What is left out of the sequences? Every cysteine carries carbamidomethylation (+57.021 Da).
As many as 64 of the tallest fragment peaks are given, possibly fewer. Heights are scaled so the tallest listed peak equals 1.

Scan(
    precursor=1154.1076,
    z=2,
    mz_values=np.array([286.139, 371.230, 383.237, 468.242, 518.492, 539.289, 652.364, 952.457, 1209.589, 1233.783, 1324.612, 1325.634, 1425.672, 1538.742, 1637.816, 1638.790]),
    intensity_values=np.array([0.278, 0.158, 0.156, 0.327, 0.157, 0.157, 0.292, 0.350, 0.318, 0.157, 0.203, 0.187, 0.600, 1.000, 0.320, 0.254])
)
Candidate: SILGDLAVLTN[Deamidated]GTVFSDELDVK - fairly confident
Mods: deamidation on N11
Error: +4.9 ppm
Matched intensity: 78%
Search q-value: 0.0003
Residues whose order the peaks leave open: S1-G4, D5-A7, G12-V14, F15-K22
Peak identities: 952.457 y8+, 1209.589 y11+, 1324.612 y12+, 1425.672 y13+, 1538.742 y14+, 1637.816 y15+, 371.230 b4+, 468.242 b5-H2O+, 652.364 b7-H2O+, 286.139 internal LGD

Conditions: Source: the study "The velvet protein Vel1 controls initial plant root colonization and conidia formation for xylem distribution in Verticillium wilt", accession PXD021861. Sample origin: Verticillium dahliae JR2. Experimental condition: strain: JR2; material: mycelium; medium: potato dextrose medium; time: 72 h growth; extract: GFP-Trap affinity pull-down. Digestion protease: trypsin. The peptides were measured on Q Exactive HF. Peaks come from MaxQuant's processed lists, in which most multiply charged fragments are given as 1+.